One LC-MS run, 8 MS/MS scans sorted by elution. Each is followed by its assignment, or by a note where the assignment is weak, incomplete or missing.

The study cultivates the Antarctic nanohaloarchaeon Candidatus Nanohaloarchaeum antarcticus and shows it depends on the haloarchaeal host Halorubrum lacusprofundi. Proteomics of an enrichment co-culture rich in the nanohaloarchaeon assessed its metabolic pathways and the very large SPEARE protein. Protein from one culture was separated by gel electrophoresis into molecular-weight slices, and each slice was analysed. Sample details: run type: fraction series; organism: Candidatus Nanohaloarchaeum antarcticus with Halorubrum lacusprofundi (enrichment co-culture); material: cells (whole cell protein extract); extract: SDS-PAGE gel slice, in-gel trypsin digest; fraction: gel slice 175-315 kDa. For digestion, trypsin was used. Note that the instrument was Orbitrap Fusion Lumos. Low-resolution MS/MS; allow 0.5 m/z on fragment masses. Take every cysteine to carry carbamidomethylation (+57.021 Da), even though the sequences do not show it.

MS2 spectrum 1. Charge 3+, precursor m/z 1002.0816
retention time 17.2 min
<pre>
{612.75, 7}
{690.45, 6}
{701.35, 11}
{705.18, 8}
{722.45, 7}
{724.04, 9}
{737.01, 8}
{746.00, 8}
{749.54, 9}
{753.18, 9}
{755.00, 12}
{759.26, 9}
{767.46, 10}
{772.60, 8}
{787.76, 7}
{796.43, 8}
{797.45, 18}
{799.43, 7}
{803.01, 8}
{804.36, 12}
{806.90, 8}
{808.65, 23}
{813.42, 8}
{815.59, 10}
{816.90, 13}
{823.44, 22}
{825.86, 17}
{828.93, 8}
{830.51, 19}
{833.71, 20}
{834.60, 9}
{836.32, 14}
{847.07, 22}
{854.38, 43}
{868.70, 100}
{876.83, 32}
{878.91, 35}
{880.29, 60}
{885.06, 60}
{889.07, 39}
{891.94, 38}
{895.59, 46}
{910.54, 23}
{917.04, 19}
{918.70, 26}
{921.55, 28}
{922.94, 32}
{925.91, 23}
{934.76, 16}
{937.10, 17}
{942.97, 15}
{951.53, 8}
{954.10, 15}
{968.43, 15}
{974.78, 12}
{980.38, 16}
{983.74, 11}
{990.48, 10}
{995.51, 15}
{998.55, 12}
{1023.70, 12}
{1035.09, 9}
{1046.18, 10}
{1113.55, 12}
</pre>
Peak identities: nothing assigned
Candidate peptides: not identified
Precursor neutral mass: 3003.223 Da

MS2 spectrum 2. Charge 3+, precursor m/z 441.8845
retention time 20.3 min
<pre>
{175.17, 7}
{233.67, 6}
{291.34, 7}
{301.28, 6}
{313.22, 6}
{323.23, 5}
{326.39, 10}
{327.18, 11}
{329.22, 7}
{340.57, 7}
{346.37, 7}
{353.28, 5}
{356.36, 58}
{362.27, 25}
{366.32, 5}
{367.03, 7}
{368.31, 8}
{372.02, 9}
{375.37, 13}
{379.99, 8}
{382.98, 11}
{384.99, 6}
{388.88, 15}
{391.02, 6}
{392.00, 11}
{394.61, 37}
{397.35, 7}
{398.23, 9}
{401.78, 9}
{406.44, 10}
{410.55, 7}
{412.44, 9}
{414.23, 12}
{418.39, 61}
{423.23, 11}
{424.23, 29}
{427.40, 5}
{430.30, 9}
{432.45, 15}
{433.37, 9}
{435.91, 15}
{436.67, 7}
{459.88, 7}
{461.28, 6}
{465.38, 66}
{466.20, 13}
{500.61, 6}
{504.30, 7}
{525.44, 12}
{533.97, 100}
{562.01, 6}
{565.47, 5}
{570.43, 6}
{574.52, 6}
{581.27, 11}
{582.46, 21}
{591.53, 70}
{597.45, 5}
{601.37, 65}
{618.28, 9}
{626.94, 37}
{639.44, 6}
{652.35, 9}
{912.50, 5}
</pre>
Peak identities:
175.17 y1
375.37 y3
504.30 y4
601.37 y5
301.28 y5++
465.38 y8++
533.97 y9++
356.36 y9+++
591.53 y10++
394.61 y10+++
626.94 y11++
418.39 y11+++
362.27 b7++
582.46 y10-H2O++
401.78 b8-H2O++
424.23 a5
435.91 parent-H2O+++
Candidate peptides: {"AADHGRDPESLR": 0.99}
Modifications: none
Elemental formula: C53H86N20O20
Precursor mass error: -0.8 ppm
Explained intensity: 62%
Precursor neutral mass: 1322.632 Da

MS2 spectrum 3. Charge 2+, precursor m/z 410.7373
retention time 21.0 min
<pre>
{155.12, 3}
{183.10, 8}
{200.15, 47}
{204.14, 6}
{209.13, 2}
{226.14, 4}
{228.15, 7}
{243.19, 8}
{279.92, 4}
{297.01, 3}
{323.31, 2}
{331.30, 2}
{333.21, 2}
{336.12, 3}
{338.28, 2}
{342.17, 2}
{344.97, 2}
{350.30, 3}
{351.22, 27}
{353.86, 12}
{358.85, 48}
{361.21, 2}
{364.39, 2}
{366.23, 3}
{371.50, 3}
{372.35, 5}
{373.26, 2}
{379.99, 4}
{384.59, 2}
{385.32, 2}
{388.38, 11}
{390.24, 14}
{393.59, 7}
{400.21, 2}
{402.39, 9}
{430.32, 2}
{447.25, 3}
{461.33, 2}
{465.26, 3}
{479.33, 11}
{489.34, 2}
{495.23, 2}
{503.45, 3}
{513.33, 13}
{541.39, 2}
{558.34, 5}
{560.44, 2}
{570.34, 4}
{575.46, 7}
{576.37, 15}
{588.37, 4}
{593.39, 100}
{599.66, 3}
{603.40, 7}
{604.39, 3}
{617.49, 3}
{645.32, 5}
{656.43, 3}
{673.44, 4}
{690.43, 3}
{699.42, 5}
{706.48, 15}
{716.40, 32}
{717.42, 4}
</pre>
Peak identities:
204.14 y2
351.22 y3
479.33 y4
593.39 y5
706.48 y6
353.86 y6++
228.15 b2
342.17 b3
617.49 b5
333.21 y3-H2O
461.33 y4-H2O
576.37 y5-NH3
656.43 b6-H2O
200.15 a2
Candidate peptides: {"NINKFGK": 0.80}
Precursor neutral mass: 819.460 Da

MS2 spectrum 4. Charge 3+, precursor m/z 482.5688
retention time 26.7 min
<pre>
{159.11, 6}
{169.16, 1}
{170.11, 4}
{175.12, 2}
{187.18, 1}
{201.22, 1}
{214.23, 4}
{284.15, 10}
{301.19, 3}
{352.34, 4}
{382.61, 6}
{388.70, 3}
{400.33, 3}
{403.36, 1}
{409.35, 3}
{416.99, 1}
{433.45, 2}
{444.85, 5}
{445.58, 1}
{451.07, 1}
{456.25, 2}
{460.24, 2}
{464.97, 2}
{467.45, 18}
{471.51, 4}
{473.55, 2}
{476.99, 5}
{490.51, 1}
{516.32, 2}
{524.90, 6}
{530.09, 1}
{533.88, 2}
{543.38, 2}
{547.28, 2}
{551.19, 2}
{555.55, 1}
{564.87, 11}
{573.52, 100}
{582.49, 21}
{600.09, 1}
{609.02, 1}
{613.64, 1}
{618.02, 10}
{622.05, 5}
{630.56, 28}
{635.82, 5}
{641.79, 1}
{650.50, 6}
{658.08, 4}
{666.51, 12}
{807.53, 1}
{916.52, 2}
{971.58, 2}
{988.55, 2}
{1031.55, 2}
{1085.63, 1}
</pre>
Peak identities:
175.12 y1
400.33 y3
352.34 y5++
467.45 y7++
524.90 y8++
573.52 y9++
382.61 y9+++
630.56 y10++
301.19 b2
1031.55 y8-NH3
284.15 b2-NH3
Candidate peptides: {"WNPDTERFPQR": 0.99}
Modifications: none
Elemental formula: C64H92N20O19
Precursor mass error: -0.1 ppm
Explained intensity: 54%
Precursor neutral mass: 1444.685 Da

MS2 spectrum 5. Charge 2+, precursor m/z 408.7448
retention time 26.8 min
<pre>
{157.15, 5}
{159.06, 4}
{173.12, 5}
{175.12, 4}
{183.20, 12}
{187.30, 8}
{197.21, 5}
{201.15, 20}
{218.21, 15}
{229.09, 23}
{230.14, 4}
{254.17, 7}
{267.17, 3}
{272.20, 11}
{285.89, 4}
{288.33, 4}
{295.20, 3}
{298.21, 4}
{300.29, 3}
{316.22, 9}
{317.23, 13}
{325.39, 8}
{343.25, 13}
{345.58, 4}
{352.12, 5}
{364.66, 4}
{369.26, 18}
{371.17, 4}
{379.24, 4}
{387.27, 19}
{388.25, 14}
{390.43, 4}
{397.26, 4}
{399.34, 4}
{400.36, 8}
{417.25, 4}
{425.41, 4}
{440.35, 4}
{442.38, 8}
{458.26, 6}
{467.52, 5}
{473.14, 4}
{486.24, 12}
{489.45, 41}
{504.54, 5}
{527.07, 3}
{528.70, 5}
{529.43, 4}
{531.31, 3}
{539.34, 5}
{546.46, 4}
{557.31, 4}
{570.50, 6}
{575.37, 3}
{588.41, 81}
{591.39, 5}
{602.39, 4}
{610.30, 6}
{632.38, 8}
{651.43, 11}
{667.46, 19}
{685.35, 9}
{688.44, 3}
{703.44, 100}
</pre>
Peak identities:
218.21 y2
317.23 y3
388.25 y4
489.45 y5
588.41 y6
703.44 y7
229.09 b2
343.25 y7-H2O++
201.15 a2 or y2-NH3
Candidate peptides: {"LDVTAVAK": 0.95}
Modifications: none
Elemental formula: C36H65N9O12
Precursor mass error: -0.3 ppm
Explained intensity: 49%
Precursor neutral mass: 815.475 Da

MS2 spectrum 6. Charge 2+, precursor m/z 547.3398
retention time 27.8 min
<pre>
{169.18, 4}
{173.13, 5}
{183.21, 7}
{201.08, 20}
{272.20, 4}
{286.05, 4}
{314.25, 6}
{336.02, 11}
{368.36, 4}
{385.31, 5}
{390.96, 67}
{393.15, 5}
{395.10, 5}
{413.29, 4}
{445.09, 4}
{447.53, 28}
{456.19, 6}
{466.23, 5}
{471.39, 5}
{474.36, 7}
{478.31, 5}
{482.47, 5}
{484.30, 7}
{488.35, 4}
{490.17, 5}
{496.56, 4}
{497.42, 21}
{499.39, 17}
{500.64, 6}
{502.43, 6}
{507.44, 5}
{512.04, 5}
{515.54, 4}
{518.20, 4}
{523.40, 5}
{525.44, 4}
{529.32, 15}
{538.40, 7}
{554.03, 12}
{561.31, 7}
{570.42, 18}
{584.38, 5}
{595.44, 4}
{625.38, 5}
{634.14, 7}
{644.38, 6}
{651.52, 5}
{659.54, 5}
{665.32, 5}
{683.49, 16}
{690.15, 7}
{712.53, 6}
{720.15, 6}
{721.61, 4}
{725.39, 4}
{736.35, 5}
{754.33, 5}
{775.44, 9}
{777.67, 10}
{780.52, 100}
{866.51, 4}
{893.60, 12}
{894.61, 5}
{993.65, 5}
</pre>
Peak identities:
499.39 y4
570.42 y5
683.49 y6
780.52 y7
390.96 y7++
893.60 y8
447.53 y8++
201.08 b2
314.25 b3
595.44 b6
385.31 y3-NH3
173.13 a2
894.61 y8 M+1
Candidate peptides: {"AELPLAPVKR": 0.95}
Modifications: none
Elemental formula: C50H88N14O13
Precursor mass error: -0.4 ppm
Explained intensity: 49%
Precursor neutral mass: 1092.665 Da

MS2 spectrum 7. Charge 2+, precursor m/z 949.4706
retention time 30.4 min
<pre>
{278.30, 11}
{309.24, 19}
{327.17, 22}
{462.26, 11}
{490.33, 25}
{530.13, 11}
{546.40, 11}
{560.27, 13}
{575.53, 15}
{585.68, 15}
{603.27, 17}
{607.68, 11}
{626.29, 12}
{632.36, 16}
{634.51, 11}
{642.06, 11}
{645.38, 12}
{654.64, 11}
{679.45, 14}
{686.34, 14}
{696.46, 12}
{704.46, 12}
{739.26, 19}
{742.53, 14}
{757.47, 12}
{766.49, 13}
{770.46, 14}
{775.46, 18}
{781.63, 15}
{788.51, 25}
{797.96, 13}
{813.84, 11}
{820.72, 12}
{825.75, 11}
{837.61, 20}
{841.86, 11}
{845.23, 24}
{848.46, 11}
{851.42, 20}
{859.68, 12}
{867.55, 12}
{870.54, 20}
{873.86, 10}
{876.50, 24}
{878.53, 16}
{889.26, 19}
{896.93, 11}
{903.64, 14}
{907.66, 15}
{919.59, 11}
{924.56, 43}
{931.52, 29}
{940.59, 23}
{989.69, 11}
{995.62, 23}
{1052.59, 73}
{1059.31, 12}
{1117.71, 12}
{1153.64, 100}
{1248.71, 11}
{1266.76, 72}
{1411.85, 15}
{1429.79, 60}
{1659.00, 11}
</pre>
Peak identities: nothing assigned
Candidate peptides: unassigned
Precursor neutral mass: 1896.927 Da

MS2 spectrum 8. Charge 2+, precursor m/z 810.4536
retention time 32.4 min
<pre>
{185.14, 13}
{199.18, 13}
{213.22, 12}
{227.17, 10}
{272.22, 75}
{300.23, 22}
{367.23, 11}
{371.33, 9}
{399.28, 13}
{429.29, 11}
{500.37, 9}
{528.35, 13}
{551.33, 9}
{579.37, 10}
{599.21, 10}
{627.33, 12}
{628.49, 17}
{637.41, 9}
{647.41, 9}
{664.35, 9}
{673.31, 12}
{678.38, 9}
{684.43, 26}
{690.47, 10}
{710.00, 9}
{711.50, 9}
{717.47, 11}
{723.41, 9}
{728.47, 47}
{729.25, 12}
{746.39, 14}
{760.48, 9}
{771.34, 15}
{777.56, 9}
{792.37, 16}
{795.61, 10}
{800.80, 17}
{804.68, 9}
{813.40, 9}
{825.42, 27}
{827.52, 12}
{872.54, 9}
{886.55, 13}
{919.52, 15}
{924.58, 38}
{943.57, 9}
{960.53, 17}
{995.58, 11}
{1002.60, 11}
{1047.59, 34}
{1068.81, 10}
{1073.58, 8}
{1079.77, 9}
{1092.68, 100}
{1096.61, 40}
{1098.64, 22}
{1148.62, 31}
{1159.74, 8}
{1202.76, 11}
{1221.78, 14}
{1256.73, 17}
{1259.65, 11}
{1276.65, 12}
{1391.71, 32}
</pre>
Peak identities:
728.47 y7
827.52 y8
924.58 y9
995.58 y10
1092.68 y11
1221.78 y12
300.23 b3
399.28 b4
528.35 b5
429.29 y4-NH3
711.50 y7-NH3
678.38 b7-H2O
1256.73 b13-NH3
272.22 a3
371.33 a4
500.37 a5
Candidate peptides: {"AVEVEPAPVPANVLSK": 0.90}
Modifications: none
Elemental formula: C73H122N18O23
Precursor mass error: -0.2 ppm
Explained intensity: 38%
Precursor neutral mass: 1618.893 Da